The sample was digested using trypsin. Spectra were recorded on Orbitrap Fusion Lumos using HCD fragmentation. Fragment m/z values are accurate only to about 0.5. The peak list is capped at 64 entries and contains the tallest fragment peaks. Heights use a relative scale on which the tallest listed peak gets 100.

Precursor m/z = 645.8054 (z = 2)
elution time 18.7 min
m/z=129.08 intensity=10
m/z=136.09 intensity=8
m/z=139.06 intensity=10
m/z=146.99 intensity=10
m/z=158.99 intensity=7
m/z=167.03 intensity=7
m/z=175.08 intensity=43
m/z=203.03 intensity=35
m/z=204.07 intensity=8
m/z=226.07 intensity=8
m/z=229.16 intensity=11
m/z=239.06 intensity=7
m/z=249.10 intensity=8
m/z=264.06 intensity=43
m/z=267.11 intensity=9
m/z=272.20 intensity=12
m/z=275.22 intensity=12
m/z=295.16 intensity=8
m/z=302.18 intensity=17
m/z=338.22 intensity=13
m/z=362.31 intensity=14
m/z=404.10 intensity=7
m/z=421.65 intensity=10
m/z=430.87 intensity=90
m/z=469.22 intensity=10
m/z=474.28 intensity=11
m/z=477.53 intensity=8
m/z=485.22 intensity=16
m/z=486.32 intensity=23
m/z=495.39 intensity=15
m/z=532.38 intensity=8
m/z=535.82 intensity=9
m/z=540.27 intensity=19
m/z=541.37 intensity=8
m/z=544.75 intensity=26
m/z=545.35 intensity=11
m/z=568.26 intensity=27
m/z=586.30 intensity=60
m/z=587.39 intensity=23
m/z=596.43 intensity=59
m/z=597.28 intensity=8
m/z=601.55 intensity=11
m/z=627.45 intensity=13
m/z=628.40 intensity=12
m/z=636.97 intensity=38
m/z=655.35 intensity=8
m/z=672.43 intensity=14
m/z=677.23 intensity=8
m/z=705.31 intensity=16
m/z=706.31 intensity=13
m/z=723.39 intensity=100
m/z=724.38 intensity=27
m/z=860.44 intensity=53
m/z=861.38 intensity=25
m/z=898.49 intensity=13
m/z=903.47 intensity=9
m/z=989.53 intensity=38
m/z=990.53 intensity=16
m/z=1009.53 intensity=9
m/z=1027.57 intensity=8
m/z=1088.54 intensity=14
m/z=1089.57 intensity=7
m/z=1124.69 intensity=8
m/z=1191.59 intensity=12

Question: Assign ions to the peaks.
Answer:
m/z 338.22: y2+
m/z 485.22: y3+
m/z 586.30: y4+
m/z 723.39: y5+
m/z 362.31: y5++
m/z 860.44: y6+
m/z 430.87: y6++
m/z 989.53: y7+
m/z 495.39: y7++
m/z 1088.54: y8+
m/z 544.75: y8++
m/z 1191.59: y9+
m/z 596.43: y9++
m/z 203.03: b2+
m/z 302.18: b3+
m/z 568.26: b5+
m/z 705.31: b6+
m/z 540.27: a5+
m/z 677.23: a6+
m/z 175.08: y1+ or a2+
m/z 636.97: prec-H2O++
m/z 136.09: imm. Y
m/z 587.39: y4+ isotope
m/z 724.38: y5+ isotope
m/z 861.38: y6+ isotope
m/z 990.53: y7+ isotope
m/z 1089.57: y8+ isotope

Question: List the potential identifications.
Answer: VCVEHHTFYR
Certainty: 0.99

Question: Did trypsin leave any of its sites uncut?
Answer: Missed cleavages: none.

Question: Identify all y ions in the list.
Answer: y2, y3, y4, y5, y6, y7, y8 and y9.

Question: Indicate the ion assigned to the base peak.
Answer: The annotation at m/z 723.39 is y5+, which stands for the last 5 residues (HTFYR), charge 1+.

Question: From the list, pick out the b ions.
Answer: b2, b3, b5 and b6.